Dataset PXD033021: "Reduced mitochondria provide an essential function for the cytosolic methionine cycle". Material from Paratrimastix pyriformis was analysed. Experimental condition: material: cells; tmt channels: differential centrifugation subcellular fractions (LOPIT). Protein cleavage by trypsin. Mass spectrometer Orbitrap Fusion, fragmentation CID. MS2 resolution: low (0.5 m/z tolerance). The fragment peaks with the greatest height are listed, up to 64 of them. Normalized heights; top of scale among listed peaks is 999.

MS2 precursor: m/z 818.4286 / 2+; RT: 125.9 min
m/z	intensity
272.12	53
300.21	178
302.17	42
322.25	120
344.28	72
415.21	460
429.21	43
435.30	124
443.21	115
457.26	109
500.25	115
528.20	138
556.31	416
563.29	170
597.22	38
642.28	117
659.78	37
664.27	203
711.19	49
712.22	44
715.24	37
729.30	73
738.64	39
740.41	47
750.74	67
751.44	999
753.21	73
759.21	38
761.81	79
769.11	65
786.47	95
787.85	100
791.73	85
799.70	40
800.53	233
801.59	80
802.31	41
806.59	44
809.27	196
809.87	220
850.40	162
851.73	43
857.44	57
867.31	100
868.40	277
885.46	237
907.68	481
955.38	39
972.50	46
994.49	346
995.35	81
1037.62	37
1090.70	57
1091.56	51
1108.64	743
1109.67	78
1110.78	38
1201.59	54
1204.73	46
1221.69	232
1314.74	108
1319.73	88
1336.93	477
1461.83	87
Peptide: LWDINSGVSTQLFR
Confidence: 0.99
Monoisotopic mass: 1634.8417 Da; Matched intensity: 72%; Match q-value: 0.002; Protein: Guanine nucleotide-binding protein (PAPYR_234, A0ABQ8UVT2); Location: 95-108; Protein's organism: Paratrimastix pyriformis; Precursor neutral mass: 1634.843 Da; Residues the ladder does not order: L1-W2
Peak identities: 272.12 (a2), 300.21 (b2), 322.25 (y2), 415.21 (b3), 435.30 (y3), 500.25 (a4), 528.20 (b4), 563.29 (y4), 642.28 (b5), 664.27 (y5), 729.30 (b6), 751.44 (y6), 786.47 (b7), 809.27 (precursor-H2O²⁺), 850.40 (y7), 857.44 (a8), 868.40 (b8-NH3), 885.46 (b8), 907.68 (y8), 972.50 (b9), 994.49 (y9), 995.35 (y9 isotope), 1090.70 (y10-H2O), 1108.64 (y10), 1109.67 (y10 isotope), 1201.59 (b11), 1204.73 (y11-NH3), 1221.69 (y11), 1314.74 (b12), 1319.73 (y12-NH3), 1336.93 (y12), 1461.83 (b13)